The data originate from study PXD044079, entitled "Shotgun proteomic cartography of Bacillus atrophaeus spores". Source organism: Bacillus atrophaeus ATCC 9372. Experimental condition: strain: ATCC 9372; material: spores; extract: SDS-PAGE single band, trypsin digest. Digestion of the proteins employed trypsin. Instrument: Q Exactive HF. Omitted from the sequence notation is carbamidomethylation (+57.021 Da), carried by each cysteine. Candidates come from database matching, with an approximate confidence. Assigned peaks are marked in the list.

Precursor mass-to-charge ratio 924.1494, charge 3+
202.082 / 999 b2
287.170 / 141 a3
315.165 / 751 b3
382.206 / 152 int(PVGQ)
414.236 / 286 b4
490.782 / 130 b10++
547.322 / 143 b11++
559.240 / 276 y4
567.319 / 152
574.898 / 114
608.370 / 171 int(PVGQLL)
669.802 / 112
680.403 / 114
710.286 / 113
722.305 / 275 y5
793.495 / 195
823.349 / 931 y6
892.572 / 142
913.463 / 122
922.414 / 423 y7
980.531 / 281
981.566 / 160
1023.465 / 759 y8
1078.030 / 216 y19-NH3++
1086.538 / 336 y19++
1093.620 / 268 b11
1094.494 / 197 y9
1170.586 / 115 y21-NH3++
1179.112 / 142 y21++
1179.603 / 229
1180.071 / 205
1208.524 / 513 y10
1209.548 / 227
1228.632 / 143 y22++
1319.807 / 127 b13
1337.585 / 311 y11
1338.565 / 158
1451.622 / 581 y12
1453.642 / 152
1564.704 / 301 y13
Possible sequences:
1. SNIVGKPVGQLLLNENATVTYCHSR (confident)
Mods: only the fixed ones
Molecular formula: C119H196N36O38S
Error: +1.1 ppm
Share of listed intensity explained: 78%
Backbone bonds with an ion: 16 of 24
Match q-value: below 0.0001
Taxon: Bacillus atrophaeus
Order taken from the database: S1-N2, G5-K6, P7-Q10, C22-R25